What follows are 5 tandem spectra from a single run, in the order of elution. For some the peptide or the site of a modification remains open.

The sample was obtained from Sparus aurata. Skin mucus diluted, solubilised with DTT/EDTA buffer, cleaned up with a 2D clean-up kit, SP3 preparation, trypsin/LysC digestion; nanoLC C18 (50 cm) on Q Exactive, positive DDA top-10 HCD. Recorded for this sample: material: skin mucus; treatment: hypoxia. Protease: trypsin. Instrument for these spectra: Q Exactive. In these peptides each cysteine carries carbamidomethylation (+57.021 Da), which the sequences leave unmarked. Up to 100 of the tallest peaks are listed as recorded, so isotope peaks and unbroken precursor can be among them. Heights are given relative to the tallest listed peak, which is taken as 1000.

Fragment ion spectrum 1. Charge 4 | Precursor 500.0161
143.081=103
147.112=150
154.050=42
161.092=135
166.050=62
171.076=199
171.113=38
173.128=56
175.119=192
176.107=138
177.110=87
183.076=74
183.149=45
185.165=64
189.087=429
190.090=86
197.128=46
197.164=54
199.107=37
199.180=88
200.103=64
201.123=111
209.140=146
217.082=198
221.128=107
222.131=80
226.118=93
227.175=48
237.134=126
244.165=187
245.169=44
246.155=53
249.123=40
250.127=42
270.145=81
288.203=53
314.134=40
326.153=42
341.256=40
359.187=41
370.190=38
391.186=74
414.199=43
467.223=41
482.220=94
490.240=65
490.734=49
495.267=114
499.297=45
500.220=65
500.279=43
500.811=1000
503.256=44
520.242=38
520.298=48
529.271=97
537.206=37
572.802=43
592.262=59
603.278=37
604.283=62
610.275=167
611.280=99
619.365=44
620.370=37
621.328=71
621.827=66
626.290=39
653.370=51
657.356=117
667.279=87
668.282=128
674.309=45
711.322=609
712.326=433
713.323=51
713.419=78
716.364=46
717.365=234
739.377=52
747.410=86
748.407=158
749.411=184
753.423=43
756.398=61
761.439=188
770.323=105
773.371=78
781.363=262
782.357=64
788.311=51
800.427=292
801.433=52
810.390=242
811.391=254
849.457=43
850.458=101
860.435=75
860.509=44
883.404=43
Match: KREDINPTDKPSIQEAR
Conf.: 90%
Labelled peaks: 175.12 is y1 | 246.16 is y2 | 370.19 is b6-NH3++ | 503.26 is y4 | 529.27 is b4 | 572.80 is y10++ | 621.33 is y11++ | 621.83 is y11++ iso1 | 739.38 is b6-NH3 | 756.40 is b6 | 800.43 is y7 | 801.43 is y7 iso1

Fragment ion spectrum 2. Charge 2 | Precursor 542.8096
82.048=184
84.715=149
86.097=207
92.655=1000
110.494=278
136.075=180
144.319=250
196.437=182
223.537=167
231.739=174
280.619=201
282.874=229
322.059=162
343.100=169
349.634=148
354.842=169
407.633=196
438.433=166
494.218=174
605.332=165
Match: KLHTKSQDK
Conf.: 60%
Also possible: none of these, 40%
Labelled peaks: 86.10 is immonium L/I | 605.33 is y5

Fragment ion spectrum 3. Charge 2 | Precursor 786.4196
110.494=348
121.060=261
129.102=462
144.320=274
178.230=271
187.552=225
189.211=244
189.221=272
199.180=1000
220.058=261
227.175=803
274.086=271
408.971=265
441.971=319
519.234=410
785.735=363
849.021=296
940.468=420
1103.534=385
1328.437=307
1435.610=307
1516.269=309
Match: LLLEYTGTKYENK
Conf.: 90%
Labelled peaks: 129.10 is y1-H2O | 199.18 is a2 | 227.18 is b2 | 940.47 is y8 | 1103.53 is y9

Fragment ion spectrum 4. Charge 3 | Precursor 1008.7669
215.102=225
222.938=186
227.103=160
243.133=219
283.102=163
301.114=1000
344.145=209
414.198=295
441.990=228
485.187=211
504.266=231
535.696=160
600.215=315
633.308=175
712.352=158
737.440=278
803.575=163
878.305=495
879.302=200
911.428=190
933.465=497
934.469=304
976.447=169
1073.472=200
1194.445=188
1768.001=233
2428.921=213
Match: DGQLPEEEDYDLSDVDLDDDLEKDEL
Conf.: 60%
Also possible: none of these, 40%
Labelled peaks: 243.13 is y2-H2O | 283.10 is b3-H2O | 301.11 is b3 | 344.15 is int DLD | 414.20 is b4 | 485.19 is int PEEE | 504.27 is y4 | 600.22 is int PEEED | 633.31 is y5 | 976.45 is y8 | 1073.47 is y9-H2O

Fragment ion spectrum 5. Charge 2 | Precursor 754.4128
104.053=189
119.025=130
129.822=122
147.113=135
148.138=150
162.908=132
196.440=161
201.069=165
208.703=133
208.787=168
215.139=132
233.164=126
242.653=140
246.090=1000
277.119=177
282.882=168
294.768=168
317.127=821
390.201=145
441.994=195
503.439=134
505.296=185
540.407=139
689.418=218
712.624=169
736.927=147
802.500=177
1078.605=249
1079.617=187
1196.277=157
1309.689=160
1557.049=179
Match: MNAIFEIIAASVTK
Conf.: 99%
Labelled peaks: 104.05 is immonium M | 147.11 is y1 | 246.09 is b2 | 277.12 is int FE | 317.13 is b3 | 390.20 is int IFE | 505.30 is y5 | 689.42 is y7 | 802.50 is y8 | 1078.61 is y10 | 1079.62 is y10 iso1